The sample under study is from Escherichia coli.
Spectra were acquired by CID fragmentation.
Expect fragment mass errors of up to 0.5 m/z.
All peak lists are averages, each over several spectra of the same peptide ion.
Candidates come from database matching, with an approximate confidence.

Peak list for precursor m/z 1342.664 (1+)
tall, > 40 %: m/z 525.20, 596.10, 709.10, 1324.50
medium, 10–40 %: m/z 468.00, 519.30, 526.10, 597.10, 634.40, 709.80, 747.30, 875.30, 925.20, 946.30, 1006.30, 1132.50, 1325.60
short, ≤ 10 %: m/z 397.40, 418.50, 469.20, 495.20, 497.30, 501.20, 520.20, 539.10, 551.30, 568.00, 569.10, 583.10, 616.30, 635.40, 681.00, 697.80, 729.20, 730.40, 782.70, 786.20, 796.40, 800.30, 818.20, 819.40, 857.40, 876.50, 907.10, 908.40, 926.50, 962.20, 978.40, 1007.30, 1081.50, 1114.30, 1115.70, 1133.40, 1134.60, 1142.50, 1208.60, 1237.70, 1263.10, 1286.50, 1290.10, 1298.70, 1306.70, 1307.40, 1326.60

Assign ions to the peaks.
519.30: y5
634.40: y6
747.30: y7
875.30: y9
946.30: y10
1132.50: y11
468.00: b4
525.20: b5
596.10: b6
709.10: b7
925.20: b9
1006.30: b10-18
1324.50: prec-18
520.20: y5 iso1
526.10: b5 iso1
597.10: b6 iso1
635.40: y6 iso1
1007.30: b10-18 iso1
1133.40: y11 iso1

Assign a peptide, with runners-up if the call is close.
Q(pyro)VWAGAIDTVGDK
Confidence in the match: 0.99

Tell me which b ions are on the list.
b4, b5, b6, b7 and b9.

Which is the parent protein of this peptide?
Probable acrylyl-CoA reductase AcuI (acuI, P26646), residues 210 to 222.